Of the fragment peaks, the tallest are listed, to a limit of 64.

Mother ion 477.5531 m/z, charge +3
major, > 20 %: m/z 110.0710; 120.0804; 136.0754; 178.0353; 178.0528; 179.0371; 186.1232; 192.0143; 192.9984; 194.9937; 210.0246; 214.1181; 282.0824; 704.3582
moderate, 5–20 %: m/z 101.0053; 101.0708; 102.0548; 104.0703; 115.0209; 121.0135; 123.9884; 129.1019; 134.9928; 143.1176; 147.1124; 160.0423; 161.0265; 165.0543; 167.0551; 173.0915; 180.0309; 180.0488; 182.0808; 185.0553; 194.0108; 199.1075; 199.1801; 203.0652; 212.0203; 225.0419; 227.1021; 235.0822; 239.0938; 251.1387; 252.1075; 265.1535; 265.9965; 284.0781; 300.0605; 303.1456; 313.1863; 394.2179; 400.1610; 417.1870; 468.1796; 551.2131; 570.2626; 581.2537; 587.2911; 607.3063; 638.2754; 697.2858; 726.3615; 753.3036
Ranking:
1. NSHETQFGINHF (probable, 85%)
Elemental formula: C63H87N19O20 | Calculated monoisotopic mass: 1429.6375 Da | Share of listed intensity explained: 19% | Bond coverage: 5 of 11 | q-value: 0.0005 | Neutral mass: 1429.637 Da | Peptide ends: one end was not made by the enzyme | Residues the ladder does not order: N1-E4, T5-Q6, G8-I9, H11-F12
Marked peaks: y2 (303.1456) | y3 (417.1870) | y5 (587.2911) | b4 (468.1796) | b6 (697.2858) | y3-NH3 (400.1610) | y5-NH3 (570.2626) | b2-NH3 (185.0553) | b5-H2O (551.2131) | Q immonium (101.0708) | E immonium (102.0548) | H immonium (110.0710) | F immonium (120.0804)

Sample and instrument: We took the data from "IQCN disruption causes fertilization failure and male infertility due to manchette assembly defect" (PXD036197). The sample material stems from Mus musculus. Sample conditions: strain: C57BL/6J; material: testis; time: 8 weeks of age; extract: calmodulin immunoprecipitation eluate. The enzyme used for digestion was trypsin. Measured on Q Exactive HF. The peak lists were processed by MaxQuant, which moves fragments of known charge to their 1+ m/z.